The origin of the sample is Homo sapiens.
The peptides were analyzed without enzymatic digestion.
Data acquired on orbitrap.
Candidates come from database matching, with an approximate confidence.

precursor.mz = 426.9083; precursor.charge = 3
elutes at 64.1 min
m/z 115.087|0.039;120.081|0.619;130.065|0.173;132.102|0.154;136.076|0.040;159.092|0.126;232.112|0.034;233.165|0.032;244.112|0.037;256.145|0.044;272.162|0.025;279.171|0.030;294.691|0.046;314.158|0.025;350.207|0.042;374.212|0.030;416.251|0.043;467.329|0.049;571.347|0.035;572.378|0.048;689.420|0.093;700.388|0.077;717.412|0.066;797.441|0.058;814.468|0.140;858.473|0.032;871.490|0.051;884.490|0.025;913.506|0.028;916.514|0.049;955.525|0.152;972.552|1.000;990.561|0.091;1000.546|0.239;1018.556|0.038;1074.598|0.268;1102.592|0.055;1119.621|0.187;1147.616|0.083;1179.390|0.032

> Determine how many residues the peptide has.
Its length is 9 residues.

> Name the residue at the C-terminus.
The residue is leucine or isoleucine (L/I).

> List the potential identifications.
RRFKEPWFL [confident]

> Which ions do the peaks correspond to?
mz,ion
132.102,y1
279.171,y2
294.691,b4 2+
717.412,b5
814.468,b6
1000.546,b7
1147.616,b8
571.347,b4-NH3
700.388,b5-NH3
350.207,b5-H2O 2+
797.441,b6-NH3
689.420,a5
972.552,a7
1119.621,a8
120.081,imm(F)
159.092,imm(W)

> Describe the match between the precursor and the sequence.
The mass error is -0.2 ppm, as the calculated m/z is 426.9084.

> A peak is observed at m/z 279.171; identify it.
The annotation at m/z 279.171 is y2, which stands for the last 2 residues (FL), charge 1+.

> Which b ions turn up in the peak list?
b4, b5, b6, b7 and b8.